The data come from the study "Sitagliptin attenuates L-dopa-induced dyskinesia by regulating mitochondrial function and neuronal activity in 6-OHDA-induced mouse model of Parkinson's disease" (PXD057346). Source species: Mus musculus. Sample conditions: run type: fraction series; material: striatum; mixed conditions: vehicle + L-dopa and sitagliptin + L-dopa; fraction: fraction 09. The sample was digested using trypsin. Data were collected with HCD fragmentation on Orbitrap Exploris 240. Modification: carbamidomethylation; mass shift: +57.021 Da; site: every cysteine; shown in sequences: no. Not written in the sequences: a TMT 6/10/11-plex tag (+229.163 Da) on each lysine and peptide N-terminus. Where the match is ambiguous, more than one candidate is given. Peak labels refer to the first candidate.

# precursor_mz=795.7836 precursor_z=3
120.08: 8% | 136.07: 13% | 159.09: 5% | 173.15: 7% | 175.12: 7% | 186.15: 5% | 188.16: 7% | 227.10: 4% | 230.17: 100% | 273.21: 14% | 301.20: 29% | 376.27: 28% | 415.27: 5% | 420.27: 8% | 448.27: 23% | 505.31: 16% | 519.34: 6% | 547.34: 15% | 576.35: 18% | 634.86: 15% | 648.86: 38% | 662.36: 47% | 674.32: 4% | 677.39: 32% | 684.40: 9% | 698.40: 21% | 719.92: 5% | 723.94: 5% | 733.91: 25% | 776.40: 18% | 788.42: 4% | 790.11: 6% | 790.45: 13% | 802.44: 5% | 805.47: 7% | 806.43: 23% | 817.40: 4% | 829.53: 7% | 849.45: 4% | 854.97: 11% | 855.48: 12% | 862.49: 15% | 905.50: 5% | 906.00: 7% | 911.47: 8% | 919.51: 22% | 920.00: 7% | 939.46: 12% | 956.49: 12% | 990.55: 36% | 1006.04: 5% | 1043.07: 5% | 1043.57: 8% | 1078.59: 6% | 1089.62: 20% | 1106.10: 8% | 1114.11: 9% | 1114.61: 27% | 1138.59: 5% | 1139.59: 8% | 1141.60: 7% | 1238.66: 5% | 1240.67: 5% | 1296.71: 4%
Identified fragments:
376.27  y1 +K
505.31  y2 +E
576.35  y3 +A
677.39  y4 +T
806.43  y5 +E
919.51  y6 +L
990.55  y7 +A
1089.62  y8 +V
723.94  y9++ +K
805.47  y10++ +Y
862.49  y11++ +N
920.00  y12++ +D
1043.07  y14++ +FV
301.20  b1 +A
448.27  b2 +F
547.34  b3 +V
662.36  b4 +D
776.40  b5 +N
939.46  b6 +Y
1296.71  b7 +K
648.86  b7++
698.40  b8++ +V
733.91  b9++ +A
790.45  b10++ +L
854.97  b11++ +E
905.50  b12++ +T
788.42  y5-H2O
273.21  a1
420.27  a2
519.34  a3
911.47  a6
790.11  precursor-NH3+++
120.08  Imm-F
136.07  Imm-Y
230.17  tag ion
855.48  b11++ iso1
906.00  b12++ iso1
1043.57  y14++ iso1
Interpretation: AFVDNYKVALETAEK
Estimated confidence: 0.99
Close rivals: nothing close
Modifications: only the fixed ones
Chemical formula: C101[13C]12H180N21[15N]3O31
Precursor error: -11.3 ppm
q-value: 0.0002
Protein: Active breakpoint cluster region-related protein (Abr, Q5SSL4)
Protein positions: 186-200
Stretches of unproven order: none